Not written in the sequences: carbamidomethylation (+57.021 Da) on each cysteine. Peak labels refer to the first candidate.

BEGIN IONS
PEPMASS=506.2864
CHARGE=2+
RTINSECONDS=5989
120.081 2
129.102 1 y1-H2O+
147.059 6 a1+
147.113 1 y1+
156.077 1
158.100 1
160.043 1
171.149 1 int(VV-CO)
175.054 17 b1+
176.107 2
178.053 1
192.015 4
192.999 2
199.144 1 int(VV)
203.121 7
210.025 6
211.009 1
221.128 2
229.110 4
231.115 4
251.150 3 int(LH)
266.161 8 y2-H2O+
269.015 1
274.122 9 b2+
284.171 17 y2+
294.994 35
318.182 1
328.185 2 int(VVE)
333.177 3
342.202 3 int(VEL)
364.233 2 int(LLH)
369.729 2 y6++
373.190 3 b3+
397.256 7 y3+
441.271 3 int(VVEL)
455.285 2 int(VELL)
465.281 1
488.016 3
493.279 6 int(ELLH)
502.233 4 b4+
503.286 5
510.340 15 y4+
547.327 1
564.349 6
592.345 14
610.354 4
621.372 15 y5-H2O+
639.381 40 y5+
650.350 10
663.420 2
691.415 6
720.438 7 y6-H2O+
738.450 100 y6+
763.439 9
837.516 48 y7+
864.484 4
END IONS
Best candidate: (+43.01)-MVVELLHK
Probability: 90%
Mods: carbamylation on the N-terminus
Chemical formula: C45H78N12O12S
Calculated monoisotopic mass: 1010.5583 Da
Mass error: -0.0 ppm
Cleavages seen: 7 of 7
Protein: Ankyrin-1 (ANK1, P16157)
Protein's organism: Homo sapiens
Measured neutral mass: 1010.558 Da
Order not shown by the fragments: none

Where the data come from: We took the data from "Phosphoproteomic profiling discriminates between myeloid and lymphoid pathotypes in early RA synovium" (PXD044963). The sample was taken from Homo sapiens. Experimental condition: material: synovial tissue biopsy; clinical group: rheumatoid arthritis, myeloid pathotype; treatment: none (treatment-naive); extract: total proteome. Proteins were subjected to digestion with trypsin. Instrument = Q Exactive.